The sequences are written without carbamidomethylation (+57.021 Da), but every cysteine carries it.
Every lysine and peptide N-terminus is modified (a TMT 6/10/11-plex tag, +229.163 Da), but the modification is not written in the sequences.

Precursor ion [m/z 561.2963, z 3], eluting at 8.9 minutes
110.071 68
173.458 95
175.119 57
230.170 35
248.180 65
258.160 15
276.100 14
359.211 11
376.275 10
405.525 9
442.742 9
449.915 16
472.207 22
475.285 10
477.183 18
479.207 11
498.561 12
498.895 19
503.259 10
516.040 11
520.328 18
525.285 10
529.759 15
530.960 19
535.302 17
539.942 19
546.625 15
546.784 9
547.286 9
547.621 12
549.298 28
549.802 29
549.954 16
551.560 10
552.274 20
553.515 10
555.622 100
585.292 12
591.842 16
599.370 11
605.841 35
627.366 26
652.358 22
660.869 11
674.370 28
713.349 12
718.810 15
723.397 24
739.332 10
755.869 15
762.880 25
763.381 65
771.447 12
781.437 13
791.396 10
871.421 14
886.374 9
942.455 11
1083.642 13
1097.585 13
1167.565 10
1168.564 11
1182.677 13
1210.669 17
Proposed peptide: ERPGAAGTQLHCR
Confidence: 99%
Chemical formula: C66[13C]4H117N24[15N]O21S | Theoretical neutral mass: 1680.8681 Da | Precursor mass error: -0.6 ppm | Share of listed intensity explained: 44% | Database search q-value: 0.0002 | Taxon: Homo sapiens | Observed mass: 1680.867 Da | Order not shown by the fragments: P3-A5, G7-T8
Peak assignments: {"immonium H": 110.071, "y1": 175.119, "tag ion": 230.170, "b2^2": 258.160, "b1": 359.211, "y3": 472.207, "b9^2": 549.298, "b9^2 M+1": 549.802, "precursor-17^3": 555.622, "y4": 585.292, "b10^2": 605.841, "b4-17": 652.358, "b11^2": 674.370, "y5": 713.349, "b5-17": 723.397, "y7": 871.421, "y8": 942.455, "b9": 1097.585, "y11": 1167.565, "y11 M+1": 1168.564, "a10": 1182.677, "b10": 1210.669}

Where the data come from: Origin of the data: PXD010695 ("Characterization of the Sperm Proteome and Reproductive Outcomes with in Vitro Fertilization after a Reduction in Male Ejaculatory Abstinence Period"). This sample is of Homo sapiens origin. Proteolysis was carried out with trypsin. Fragmentation was carried out by HCD, with Orbitrap Fusion as the instrument.